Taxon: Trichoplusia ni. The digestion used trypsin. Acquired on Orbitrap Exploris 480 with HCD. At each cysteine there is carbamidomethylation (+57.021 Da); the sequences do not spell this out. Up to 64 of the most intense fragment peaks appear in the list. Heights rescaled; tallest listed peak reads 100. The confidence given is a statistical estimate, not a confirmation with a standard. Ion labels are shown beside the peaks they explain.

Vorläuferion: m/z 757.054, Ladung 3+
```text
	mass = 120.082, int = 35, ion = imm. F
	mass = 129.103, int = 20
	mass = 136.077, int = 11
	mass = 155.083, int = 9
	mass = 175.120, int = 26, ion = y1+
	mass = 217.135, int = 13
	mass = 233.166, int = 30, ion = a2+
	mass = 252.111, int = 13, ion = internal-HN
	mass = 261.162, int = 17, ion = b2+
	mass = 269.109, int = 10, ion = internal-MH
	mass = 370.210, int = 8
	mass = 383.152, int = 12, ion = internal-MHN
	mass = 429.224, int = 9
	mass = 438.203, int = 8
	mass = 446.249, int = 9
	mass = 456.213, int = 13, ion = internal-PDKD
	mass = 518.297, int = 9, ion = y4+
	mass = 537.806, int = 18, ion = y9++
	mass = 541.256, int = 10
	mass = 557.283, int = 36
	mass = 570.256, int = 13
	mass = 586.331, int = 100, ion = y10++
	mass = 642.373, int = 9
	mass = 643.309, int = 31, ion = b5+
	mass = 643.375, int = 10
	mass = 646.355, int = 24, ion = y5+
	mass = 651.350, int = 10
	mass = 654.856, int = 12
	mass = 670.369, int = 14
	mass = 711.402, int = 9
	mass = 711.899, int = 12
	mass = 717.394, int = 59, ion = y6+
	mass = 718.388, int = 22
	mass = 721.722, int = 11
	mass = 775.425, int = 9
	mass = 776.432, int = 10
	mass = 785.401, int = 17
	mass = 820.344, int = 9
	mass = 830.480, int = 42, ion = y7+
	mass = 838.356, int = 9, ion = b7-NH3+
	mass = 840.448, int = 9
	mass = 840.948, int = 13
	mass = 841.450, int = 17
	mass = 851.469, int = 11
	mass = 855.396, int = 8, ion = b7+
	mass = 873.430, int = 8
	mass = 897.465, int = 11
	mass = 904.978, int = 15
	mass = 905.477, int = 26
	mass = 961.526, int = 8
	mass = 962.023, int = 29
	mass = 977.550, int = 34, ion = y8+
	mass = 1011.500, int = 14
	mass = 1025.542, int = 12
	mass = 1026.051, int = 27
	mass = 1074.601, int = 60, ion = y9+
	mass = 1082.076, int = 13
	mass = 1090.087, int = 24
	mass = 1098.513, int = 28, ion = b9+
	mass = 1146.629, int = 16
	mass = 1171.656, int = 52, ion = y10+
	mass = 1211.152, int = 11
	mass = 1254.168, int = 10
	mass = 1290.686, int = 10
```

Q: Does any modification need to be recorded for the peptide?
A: No reportable modification.

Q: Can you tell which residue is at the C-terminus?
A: Arginine, R.

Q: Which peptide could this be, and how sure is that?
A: FLMHNPDKDPPFIAQETLR
Estimated confidence: 99%

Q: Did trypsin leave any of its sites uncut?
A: The enzyme failed to cut after K8, giving a count of 1.

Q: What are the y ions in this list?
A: y1, y4, y5, y6, y7, y8, y9 and y10.

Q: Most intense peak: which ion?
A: m/z 586.331 corresponds to y10++, i.e. the last 10 residues (PPFIAQETLR), charge 2+.

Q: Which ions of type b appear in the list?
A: b2, b5, b7 and b9.